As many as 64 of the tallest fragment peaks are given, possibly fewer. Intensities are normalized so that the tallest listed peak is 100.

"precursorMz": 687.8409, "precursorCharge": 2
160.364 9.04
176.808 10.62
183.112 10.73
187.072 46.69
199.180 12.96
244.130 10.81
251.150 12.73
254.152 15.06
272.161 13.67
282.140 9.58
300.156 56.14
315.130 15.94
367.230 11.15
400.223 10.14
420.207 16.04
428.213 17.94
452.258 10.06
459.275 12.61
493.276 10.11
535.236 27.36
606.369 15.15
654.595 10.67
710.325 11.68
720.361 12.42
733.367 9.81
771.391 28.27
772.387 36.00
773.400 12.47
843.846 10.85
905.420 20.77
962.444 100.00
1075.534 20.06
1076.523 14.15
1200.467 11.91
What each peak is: b2 at 187.072, DK internal at 244.130, a3 at 272.161, b3 at 300.156, GGEA internal at 315.130, y4 at 420.207, y5 at 535.236, y9 at 905.420, y10 at 962.444, y11 at 1075.534
Candidates, best first: {"EGLIGGEAIDKTGD": "probable, 90%"}
Elemental formula: C57H95N15O24 | Intensity explained: 50% | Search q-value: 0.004 | Protein: 3-isopropylmalate dehydrogenase (leuB, O66607) | Protein positions: 41-54 | Precursor neutral mass: 1373.667 Da | Peptide ends: one end was not made by the enzyme | Order not fixed by the main ion series: E1-G2, G6-I9, K11-D14

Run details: Species of origin: Aquifex aeolicus. Sample details: strain: VF5; material: cells; medium: SME mineral medium with H2/CO2 and thiosulfate; time: late exponential phase; extract: soluble fraction. The proteins had been digested by trypsin. Fragmentation by HCD; spectra measured on Q Exactive.